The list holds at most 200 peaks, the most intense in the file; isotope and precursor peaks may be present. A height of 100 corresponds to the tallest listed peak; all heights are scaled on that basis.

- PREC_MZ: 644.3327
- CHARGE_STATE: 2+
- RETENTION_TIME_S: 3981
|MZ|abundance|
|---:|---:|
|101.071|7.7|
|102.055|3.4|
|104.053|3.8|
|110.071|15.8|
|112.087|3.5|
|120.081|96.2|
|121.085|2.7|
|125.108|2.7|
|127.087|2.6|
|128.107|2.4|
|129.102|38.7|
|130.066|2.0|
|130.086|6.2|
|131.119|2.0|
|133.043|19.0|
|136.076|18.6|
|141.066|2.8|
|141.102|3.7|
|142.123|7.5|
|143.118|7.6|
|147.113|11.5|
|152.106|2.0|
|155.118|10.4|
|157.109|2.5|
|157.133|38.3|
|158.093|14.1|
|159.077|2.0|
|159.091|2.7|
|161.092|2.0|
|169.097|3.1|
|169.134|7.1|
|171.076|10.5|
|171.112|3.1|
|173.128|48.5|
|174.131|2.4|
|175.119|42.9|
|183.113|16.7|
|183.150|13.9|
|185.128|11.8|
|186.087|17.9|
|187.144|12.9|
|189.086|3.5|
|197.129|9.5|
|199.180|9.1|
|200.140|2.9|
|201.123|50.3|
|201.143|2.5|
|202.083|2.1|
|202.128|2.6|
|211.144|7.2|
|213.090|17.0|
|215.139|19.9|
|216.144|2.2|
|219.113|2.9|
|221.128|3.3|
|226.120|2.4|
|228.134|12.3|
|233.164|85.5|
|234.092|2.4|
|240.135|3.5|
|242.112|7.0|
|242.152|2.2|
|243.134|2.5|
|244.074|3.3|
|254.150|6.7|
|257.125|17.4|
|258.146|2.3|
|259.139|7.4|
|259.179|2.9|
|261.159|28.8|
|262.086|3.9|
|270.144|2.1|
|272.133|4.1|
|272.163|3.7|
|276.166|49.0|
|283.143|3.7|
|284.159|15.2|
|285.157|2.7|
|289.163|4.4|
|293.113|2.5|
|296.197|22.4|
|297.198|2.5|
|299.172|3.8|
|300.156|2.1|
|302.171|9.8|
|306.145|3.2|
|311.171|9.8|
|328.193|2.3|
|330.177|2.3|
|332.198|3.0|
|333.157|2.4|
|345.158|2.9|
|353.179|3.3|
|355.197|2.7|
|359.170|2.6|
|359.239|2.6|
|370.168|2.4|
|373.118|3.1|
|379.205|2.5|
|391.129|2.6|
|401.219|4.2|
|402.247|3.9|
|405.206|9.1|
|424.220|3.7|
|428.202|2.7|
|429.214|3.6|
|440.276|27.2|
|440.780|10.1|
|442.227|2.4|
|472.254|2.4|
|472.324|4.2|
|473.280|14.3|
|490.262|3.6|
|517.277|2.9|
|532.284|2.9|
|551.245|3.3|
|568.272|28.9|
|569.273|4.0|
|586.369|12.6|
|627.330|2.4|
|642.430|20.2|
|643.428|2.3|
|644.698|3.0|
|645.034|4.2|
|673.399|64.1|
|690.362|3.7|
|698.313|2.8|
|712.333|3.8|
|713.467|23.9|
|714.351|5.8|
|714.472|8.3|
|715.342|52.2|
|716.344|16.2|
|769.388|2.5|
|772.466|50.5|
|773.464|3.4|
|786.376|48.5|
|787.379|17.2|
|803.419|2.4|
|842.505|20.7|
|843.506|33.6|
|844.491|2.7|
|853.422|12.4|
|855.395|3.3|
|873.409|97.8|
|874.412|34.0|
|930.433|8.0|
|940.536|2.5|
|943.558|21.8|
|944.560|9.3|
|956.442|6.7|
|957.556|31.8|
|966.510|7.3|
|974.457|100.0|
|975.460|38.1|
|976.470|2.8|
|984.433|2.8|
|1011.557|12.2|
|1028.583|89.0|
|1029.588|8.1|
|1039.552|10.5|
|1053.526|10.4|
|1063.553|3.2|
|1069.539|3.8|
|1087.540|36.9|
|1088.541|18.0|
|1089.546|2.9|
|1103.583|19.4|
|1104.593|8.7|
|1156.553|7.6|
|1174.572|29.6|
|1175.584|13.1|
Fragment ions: y1 = 175.119; y2 = 276.166; y3 = 405.206; y4 = 568.272; y5 = 715.342; y6 = 786.376; y7 = 873.409; y8 = 974.457; y9 = 1087.540; y10 = 1174.572; b2 = 201.123; y1-18 = 157.109; y1-17 = 158.093; y2-17 = 259.139; y4-17 = 551.245; y5-17 = 698.313; y7-18 = 855.395; y7-18^2 = 428.202; y8-18 = 956.442; y9-18 = 1069.539; y10-18 = 1156.553; b2-18 = 183.113; b3-18 = 296.197; a2 = 173.128; int SA-18 = 141.066; int SA = 159.077; int TS-28 = 161.092; int TS-18 = 171.076; int LT-28 = 187.144; int TS = 189.086; int LT-18 = 197.129; int LT = 215.139; int AF = 219.113; int SLT-18 = 284.159; int YE = 293.113; int SLT = 302.171; int SAF = 306.145; imm(E) = 102.055; imm(R-17) = 112.087; imm(F) = 120.081; imm(Y) = 136.076; imm(F)+i = 121.085; a2+i = 174.131; b2+i = 202.128; int LT+i = 216.144; b3-18+i = 297.198; y4+i = 569.273; y5+i = 716.344; y6+i = 787.379; y7+i = 874.412; y8+i = 975.460; y8+2i = 976.470; y9+i = 1088.541; y9+2i = 1089.546; y10+i = 1175.584
ID: LSLTSAFYETR, high
PTMs: none; Chemical formula: C58H90N14O19; Monoisotopic mass: 1286.6507 Da; Error: +0.1 ppm; Share of listed intensity explained: 48%; Bonds covered: 10 of 10; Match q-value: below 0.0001; Organism: Dreissena polymorpha; Neutral mass: 1286.651 Da; Residues the ladder does not order: none
Looks chimeric with: FIANAVSLAINR [z=2] - b2 = 261.159; y2 = 289.163; b3 = 332.198; y3 = 402.247; y4 = 473.280; b5 = 517.277; y5 = 586.369; y6 = 673.399; y7 = 772.466; y8 = 843.506; y10 = 1028.583

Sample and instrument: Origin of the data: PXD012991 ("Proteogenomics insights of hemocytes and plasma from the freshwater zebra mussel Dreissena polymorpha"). Source organism: Dreissena polymorpha. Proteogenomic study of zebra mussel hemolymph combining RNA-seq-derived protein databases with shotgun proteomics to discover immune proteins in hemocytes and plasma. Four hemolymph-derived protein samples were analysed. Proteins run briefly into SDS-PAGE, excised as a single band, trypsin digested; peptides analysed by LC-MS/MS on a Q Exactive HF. The sample was digested using trypsin.